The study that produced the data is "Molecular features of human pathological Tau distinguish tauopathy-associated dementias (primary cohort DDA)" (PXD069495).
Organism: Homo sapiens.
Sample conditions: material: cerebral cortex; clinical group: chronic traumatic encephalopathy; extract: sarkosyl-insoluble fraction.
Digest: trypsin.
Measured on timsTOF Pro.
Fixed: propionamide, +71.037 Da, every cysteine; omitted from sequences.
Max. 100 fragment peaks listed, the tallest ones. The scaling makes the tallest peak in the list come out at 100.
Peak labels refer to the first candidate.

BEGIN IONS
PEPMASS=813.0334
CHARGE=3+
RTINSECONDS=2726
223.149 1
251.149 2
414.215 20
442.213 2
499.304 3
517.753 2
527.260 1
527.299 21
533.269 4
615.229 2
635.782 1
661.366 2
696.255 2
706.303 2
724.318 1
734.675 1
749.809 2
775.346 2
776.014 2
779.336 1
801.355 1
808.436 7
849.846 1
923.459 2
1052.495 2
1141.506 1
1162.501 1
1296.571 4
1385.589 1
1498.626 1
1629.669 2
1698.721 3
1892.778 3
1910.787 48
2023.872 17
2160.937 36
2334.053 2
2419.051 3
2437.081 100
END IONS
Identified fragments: [(533.27, "y4"), (661.37, "y5"), (808.44, "y6"), (923.46, "y7"), (1052.50, "y8"), (1296.57, "y10"), (706.30, "y11++"), (1498.63, "y12"), (749.81, "y12++"), (1698.72, "y14"), (849.85, "y14++"), (1910.79, "y16"), (2023.87, "y17"), (2160.94, "y18"), (1162.50, "y19++"), (414.22, "b3"), (527.30, "b4"), (1141.51, "b10"), (635.78, "b11++"), (1385.59, "b12"), (1629.67, "b14"), (517.75, "y8-H2O++"), (1892.78, "y16-H2O"), (499.30, "a4"), (2437.08, "precursor"), (251.15, "internal-HL"), (615.23, "internal-PDAESD")]
Peptide: IYHLPDAESDEDEDFKEQTR (very high)
PTMs: none; Formula: C104H153N27O41; Precursor error: +2.7 ppm; From protein: Septin-2 (SEPTIN2, Q15019); Measured neutral mass: 2436.078 Da; Order not fixed by the main ion series: P5-D6, A7-E8, E17-R20